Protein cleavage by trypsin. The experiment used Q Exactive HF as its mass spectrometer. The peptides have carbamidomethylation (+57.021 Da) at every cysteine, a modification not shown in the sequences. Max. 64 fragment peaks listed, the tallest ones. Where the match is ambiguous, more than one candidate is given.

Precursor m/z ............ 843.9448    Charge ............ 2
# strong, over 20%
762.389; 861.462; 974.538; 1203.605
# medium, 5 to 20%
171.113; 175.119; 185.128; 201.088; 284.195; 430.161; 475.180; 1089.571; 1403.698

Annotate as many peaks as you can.
171.11,b2
175.12,y1
185.13,int(AI)
201.09,int(AE)
284.20,b3
762.39,y7
861.46,y8
974.54,y9
1089.57,y10
1203.61,y11
1403.70,y13

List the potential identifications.
VAIAENDLVGGTCVIR, very strong

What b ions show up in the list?
b2 and b3.

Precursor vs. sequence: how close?
Using the theoretical m/z of 843.9458, one obtains an error of -1.2 ppm.